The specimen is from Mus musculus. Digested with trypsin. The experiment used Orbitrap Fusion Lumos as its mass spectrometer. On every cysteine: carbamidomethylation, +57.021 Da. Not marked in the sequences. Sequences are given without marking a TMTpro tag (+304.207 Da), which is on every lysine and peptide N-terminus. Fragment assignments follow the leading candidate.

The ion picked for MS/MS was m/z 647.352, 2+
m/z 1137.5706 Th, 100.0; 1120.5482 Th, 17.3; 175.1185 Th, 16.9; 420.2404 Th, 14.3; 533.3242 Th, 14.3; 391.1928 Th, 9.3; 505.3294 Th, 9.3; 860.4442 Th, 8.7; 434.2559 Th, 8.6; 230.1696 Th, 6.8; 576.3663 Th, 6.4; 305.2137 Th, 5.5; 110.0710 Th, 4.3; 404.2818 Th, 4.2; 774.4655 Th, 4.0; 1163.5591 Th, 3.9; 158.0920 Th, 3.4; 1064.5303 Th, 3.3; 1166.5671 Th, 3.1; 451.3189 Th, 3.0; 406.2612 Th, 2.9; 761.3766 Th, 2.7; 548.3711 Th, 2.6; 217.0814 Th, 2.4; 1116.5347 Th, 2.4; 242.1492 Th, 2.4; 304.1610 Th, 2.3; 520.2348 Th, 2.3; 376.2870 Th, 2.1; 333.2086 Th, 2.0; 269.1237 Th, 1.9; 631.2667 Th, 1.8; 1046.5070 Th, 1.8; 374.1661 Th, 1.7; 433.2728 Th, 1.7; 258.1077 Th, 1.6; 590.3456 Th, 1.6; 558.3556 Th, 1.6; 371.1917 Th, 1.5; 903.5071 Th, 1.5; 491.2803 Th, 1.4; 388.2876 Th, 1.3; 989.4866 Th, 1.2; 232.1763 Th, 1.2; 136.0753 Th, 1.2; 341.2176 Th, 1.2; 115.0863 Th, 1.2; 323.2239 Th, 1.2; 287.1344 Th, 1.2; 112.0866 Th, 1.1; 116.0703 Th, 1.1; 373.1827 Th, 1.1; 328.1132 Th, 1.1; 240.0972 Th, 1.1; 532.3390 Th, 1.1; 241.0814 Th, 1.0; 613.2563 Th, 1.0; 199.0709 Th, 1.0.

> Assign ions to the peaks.
y1 175.1185; y2 304.1610; y3 391.1928; y4 520.2348; y6 761.3766; y7 860.4442; b1 434.2559; b2 533.3242; b4 774.4655; b5 903.5071; y1-NH3 158.0920; y2-NH3 287.1344; y3-H2O 373.1827; y3-NH3 374.1661; y5-NH3 631.2667; a1 406.2612; a2 505.3294; internal VLQ 341.2176; internal LQE 371.1917; imm. R-NH3 112.0866; tag ion 305.2137

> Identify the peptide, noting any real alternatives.
EVLQESER - 99%

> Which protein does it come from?
Lamina-associated polypeptide 2, isoforms alpha/zeta (Tmpo, Q61033), residues 356 to 363.

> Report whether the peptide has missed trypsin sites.
Count: 0.

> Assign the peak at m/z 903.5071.
The ion observed at m/z 903.5071 is b5. It represents the first 5 residues (EVLQE), charge 1+.

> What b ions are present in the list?
b1, b2, b4 and b5.